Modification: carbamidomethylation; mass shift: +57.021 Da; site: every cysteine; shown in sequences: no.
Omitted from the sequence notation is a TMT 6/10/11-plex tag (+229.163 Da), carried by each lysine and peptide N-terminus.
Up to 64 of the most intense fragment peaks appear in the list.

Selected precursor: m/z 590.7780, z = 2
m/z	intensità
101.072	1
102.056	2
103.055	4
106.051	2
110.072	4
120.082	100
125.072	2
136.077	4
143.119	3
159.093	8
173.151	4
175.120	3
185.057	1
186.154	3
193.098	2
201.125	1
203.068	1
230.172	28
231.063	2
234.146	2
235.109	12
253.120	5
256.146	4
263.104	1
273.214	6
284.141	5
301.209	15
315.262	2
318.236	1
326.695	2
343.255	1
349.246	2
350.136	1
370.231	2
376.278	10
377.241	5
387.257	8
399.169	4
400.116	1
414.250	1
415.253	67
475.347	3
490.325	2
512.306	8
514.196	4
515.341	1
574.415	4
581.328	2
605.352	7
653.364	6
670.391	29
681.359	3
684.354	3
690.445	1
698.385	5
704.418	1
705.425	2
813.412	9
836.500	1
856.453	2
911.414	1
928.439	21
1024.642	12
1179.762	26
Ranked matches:
1) ANPWDDFS | near certain, 99%
Molecular formula: C51[13C]4H74N11[15N]O17 | Calculated mass: 1179.5399 Da | Error: +1.3 ppm | Backbone bonds with an ion: 7 of 7 | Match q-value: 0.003 | Neutral mass: 1179.541 Da | Peptide ends: one end was not made by the enzyme | Order taken from the database: none
Interpreted peaks: 106.051 y1 +S, 253.120 y2 +F, 301.209 b1 +A, 415.253 b2 +N, 512.306 b3 +P, 698.385 b4 +W, 813.412 b5 +D, 928.439 b6 +D, 235.109 y2-H2O, 350.136 y3-H2O, 681.359 b4-NH3, 911.414 b6-NH3, 273.214 a1, 387.257 a2, 670.391 a4, 203.068 int. DD-CO, 231.063 int. DD, 256.146 int. PW-CO, 263.104 int. DF, 284.141 int. PW, 399.169 int. PWD, 514.196 int. PWDD, 120.082 Imm-F, 159.093 Imm-W, 230.172 tag ion

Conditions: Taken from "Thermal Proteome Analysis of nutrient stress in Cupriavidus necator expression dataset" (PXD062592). Sampled organism(s): Cupriavidus necator H16. Recorded for this sample: strain: H16; material: cells. Peptides were produced with trypsin as the protease. The mass spectrometer used for acquisition was Q Exactive. Multiply charged fragments may be listed at their singly charged m/z, since the data were charge-deconvoluted.